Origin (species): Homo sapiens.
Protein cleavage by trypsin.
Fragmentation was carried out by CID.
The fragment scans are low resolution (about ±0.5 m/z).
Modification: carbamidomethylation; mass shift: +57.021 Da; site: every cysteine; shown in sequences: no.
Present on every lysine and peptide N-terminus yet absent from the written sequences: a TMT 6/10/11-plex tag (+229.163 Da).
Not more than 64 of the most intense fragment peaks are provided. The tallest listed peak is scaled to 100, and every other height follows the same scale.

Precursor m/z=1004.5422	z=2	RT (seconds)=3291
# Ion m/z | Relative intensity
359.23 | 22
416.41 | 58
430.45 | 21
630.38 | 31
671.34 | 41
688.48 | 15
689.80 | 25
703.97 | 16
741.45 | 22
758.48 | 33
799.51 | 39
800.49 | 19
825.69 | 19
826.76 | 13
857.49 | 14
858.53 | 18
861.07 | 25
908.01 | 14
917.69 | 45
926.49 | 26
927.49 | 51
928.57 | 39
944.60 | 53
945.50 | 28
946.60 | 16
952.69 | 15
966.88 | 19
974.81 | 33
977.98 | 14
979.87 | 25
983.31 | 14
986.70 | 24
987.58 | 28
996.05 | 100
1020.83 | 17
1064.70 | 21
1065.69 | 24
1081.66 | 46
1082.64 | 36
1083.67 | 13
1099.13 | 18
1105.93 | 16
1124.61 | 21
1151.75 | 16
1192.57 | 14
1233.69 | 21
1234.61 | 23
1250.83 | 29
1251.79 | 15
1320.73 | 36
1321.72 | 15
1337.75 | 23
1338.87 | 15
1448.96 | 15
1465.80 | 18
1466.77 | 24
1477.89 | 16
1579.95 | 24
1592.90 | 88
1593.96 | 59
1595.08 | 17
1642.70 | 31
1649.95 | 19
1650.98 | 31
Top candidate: EALQQQHSVQVDQLR [0.99]
Molecular formula: C82[13C]4H143N26[15N]O28 | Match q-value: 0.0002 | Protein: NF-kappa-B essential modulator (IKBKG, Q9Y6K9) | Protein positions: 189-203 | Measured neutral mass: 2007.070 Da | Order not shown by the fragments: none
Fragment annotation:
mz,ion
359.23,b1
416.41,y3
430.45,b2
630.38,y5
671.34,b4
741.45,y6-NH3
758.48,y6
799.51,b5
800.49,b5 M+1
825.69,y14(2+)
857.49,y7
861.07,b13(2+)
917.69,b14(2+)
927.49,b6
928.57,b6 M+1
944.60,y8
945.50,y8 M+1
1064.70,b7
1081.66,y9
1082.64,y9 M+1
1151.75,b8
1233.69,b9-NH3
1250.83,b9
1251.79,b9 M+1
1320.73,y11-NH3
1321.72,y11-NH3 M+1
1337.75,y11
1338.87,y11 M+1
1465.80,y12
1477.89,b11
1592.90,b12
1593.96,b12 M+1
1649.95,y14